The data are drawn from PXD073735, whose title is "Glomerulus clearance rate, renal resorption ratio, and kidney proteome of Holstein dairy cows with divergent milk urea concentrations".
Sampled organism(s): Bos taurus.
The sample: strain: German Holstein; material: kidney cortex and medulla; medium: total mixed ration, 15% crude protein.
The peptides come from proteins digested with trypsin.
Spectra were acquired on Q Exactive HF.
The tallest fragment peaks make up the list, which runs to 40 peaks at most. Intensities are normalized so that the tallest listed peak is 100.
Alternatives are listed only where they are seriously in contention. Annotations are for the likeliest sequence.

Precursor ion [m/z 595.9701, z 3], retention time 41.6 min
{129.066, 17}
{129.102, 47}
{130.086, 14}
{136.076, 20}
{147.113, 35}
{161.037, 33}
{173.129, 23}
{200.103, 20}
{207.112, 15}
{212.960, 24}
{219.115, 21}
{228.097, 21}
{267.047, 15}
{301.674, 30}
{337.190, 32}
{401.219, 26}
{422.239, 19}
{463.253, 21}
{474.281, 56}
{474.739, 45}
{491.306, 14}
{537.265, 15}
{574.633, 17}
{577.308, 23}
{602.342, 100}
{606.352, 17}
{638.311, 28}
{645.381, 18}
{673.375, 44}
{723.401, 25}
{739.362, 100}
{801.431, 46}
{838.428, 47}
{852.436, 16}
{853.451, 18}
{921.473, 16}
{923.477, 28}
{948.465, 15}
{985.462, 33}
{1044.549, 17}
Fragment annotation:
m/z 129.102: y1-H2O
m/z 130.086: y1-NH3
m/z 147.113: y1
m/z 200.103: int. QA
m/z 301.674: b5^2
m/z 337.190: b6^2
m/z 401.219: b7^2
m/z 422.239: y3
m/z 474.281: b4
m/z 474.739: b8^2
m/z 537.265: y4
m/z 574.633: prec-CH4SO^3
m/z 602.342: b5
m/z 638.311: y5
m/z 645.381: a6
m/z 673.375: b6
m/z 739.362: y6
m/z 801.431: b7
m/z 838.428: y7
m/z 948.465: b8
m/z 985.462: y8
Interpretation: RFGIQAQM(ox)VTTDFQK (secure, 99%)
Modifications: oxidation on M8
Molecular formula: C78H124N22O24S
Mass error: +0.3 ppm
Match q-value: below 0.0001
Protein match: Proteasome subunit beta type-3 (PSMB3, P33672)